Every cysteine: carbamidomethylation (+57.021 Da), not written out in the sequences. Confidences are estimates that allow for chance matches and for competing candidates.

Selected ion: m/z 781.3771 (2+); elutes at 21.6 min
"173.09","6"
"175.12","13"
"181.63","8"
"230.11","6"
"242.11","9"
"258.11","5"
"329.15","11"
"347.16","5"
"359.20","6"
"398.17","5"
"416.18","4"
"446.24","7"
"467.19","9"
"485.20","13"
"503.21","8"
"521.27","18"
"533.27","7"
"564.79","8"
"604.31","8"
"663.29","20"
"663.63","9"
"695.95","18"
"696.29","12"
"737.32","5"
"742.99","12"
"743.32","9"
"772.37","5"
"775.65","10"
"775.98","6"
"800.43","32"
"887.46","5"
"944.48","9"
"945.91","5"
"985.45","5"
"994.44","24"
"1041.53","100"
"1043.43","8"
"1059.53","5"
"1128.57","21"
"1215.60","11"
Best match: ATSSSSPGSPVASSPSR
Certainty: 99%
Molecular formula: C62H104N20O27; Calculated monoisotopic mass: 1560.7380 Da; Error: +1.1 ppm; Bonds covered: 12 of 16; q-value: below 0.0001; Observed mass: 1560.740 Da; Order taken from the database: A1-T2, P10-V11, P15-S16
Peak assignments:
175.12	y1
359.20	y3
446.24	y4
533.27	y5
604.31	y6
800.43	y8
887.46	y9
944.48	y10
1041.53	y11
521.27	y11(2+)
1128.57	y12
564.79	y12(2+)
1215.60	y13
173.09	b2
347.16	b4
242.11	b3-H2O
329.15	b4-H2O
416.18	b5-H2O
503.21	b6-H2O
772.37	p-H2O(2+)

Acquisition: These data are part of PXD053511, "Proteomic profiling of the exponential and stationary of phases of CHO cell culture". Derived from Cricetulus griseus. Sample details: strain: CHO-K1GS (non-antibody producing); material: cell pellet; medium: CD FortiCHO with 4 mM L-glutamine; treatment: cycloheximide before harvest; dose: 100 µg/ml for 5 min; time: 96 h (exponential phase). The enzyme used for digestion was trypsin. Measured on Orbitrap Eclipse (HCD).